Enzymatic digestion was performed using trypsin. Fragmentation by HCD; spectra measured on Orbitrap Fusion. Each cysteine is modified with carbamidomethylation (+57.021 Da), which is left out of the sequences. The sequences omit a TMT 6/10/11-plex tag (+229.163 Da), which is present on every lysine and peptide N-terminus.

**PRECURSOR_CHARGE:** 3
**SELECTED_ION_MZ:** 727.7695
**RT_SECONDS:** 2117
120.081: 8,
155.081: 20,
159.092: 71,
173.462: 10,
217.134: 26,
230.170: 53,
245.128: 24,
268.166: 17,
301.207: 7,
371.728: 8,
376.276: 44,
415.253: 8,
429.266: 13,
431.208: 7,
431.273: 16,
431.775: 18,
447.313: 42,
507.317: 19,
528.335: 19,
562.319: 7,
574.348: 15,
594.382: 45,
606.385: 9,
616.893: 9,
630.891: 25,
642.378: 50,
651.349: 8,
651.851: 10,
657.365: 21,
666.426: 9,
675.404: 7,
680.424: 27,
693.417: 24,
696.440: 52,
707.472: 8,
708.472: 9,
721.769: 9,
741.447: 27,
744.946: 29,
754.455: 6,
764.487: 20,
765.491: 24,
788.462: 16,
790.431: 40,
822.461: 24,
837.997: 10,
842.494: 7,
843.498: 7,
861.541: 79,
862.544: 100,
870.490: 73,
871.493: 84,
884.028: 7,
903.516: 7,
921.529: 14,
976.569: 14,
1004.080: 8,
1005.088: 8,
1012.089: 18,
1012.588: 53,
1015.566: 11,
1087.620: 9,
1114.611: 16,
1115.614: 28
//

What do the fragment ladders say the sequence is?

For precursor m/z 727.7695 and charge 3+: neutral mass 2180.287 Da.

Here is the y series, read from the C-terminus and starting from water plus a proton (19.018):
y1 376.276: +357.258 = K(+229.16)
y2 507.317: +131.041 = M
y3 606.385: +99.068 = V
y4 693.417: +87.032 = S
y5 822.461: +129.044 = E
y6 921.529: +99.068 = V
Mass difference, last y ion to MH+: 1259.76 = a gap of unknown composition

The b ladder begins at 1.007 (a proton) and is read from the N-terminus:
b2 415.253: +414.246 = a gap consistent with A + N, or G + Q, after taking off the terminal +229.16
b3 562.319: +147.066 = F
b4 675.404: +113.085 = L/I
b5 790.431: +115.027 = D

Given the precursor mass, the b ion at 790.431 and the y ion at 921.529 break bonds that are 470.34 apart: a gap consistent with K(+229.16) + L/I

These singly charged ions give only part of the sequence: (414.246 Da)FLD(470.34 Da)VESVMK. L is written for L/I.

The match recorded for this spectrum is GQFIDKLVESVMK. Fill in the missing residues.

The gap of 414.246 is (+229.16)-GQ, calculated 414.243.
The gap of 470.34 is K(+229.16)L, calculated 470.342.
The whole peptide comes to 2180.285 Da, against 2180.287 measured.

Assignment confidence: almost certain
Fragment ions: 230.17 [whole tag] | 696.44 [y8^2] | 376.28 [y1] | 790.43 [b5] | 744.95 [b9^2] | 680.42 [b8^2] | 630.89 [b7^2] | 822.46 [y5] | 693.42 [y4] | 507.32 [y2] | 788.46 [b10^2] | 574.35 [b6^2] | 921.53 [y6] | 838.00 [b11^2] | 721.77 [precursor-H2O^3] | 606.39 [y3] | 120.08 [immonium F] | 415.25 [b2] | 884.03 [y11^2] | 903.52 [b12^2] | 675.40 [b4] | 562.32 [b3]